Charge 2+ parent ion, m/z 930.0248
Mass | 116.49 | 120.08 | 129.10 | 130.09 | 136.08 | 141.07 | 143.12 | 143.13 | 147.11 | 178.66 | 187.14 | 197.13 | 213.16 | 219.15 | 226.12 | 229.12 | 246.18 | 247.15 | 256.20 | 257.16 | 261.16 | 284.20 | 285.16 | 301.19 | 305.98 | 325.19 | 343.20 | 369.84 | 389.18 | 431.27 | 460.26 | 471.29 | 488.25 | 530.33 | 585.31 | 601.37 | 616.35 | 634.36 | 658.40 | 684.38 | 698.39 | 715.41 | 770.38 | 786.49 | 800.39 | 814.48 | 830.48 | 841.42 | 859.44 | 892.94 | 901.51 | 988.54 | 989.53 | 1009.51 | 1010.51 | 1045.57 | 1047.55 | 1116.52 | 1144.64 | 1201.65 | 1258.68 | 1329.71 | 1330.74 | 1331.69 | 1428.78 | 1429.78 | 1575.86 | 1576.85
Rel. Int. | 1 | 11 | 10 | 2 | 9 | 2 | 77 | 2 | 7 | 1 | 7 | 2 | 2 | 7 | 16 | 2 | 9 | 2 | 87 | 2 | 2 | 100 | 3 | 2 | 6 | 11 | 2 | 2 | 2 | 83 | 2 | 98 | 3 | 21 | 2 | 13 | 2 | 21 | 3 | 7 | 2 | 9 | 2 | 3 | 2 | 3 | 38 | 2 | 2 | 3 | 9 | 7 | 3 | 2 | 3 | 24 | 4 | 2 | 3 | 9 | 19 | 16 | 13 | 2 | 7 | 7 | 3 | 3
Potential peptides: {"[Carbamidomethyl]-ILFVAGGVGSAPVYPQVK": 0.75, "something else": 0.25}
Identified fragments: immonium F = 120.08, y1-H2O = 129.10, y1-NH3 = 130.09, immonium Y = 136.08, a1 = 143.12, y1 = 147.11, internal PV = 197.13, internal FV-CO = 219.15, internal PQ = 226.12, y2 = 246.18, internal FV = 247.15, a2 = 256.20, internal LF = 261.16, b2 = 284.20, internal VAGG = 285.16, internal PQV = 325.19, internal YPQ = 389.18, b3 = 431.27, y4 = 471.29, internal VYPQ = 488.25, b4 = 530.33, internal PVYPQ = 585.31, b5 = 601.37, y5 = 634.36, b6 = 658.40, internal PVYPQV = 684.38, b7 = 715.41, a8 = 786.49, b8 = 814.48, y7 = 830.48, y8 = 901.51, y9 = 988.54, y10 = 1045.57, y11 = 1144.64, y12 = 1201.65, y13 = 1258.68, y14 = 1329.71, y15 = 1428.78, y15 M+1 = 1429.78, y16 = 1575.86, y16 M+1 = 1576.85

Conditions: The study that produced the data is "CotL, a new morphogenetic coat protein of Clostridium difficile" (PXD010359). The sample is from Clostridioides difficile 630. Experimental condition: strain: 630; material: spores; extract: total spore proteins, urea 8 M. Proteins were proteolysed with trypsin. Tandem mass spectra were obtained on Q Exactive HF by means of HCD fragmentation.